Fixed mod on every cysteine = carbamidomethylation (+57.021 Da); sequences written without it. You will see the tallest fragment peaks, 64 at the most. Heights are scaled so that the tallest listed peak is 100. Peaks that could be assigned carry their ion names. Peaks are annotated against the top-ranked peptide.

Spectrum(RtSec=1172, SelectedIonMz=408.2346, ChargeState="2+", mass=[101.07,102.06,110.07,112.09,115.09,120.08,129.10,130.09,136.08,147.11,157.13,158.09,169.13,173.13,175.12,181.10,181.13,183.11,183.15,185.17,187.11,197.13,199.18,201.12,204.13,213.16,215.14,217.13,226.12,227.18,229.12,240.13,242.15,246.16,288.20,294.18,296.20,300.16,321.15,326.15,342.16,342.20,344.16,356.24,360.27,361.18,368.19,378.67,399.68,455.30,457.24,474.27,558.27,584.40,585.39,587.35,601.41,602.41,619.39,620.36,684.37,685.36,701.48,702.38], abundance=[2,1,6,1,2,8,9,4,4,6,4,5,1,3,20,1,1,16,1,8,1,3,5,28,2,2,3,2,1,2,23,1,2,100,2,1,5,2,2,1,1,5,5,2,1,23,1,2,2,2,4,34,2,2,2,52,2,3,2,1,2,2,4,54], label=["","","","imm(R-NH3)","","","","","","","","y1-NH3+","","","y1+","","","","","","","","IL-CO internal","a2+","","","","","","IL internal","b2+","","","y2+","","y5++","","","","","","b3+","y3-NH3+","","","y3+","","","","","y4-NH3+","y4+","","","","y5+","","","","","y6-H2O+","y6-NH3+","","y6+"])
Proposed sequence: LDILDAR (99%)
Matched intensity: 73%; Cleavages seen: 6 of 6; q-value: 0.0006; Source protein: Asparagine--tRNA ligase (asnS, Q9KSF9); Organism: Vibrio cholerae; Measured neutral mass: 814.455 Da

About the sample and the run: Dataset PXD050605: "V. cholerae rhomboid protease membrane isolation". The sample was taken from Vibrio cholerae O1 biovar El Tor str. N16961. The sample: strain: N16961; material: membrane fraction; fraction: gel band 10. For digestion, trypsin was used. Run on Orbitrap Fusion Lumos.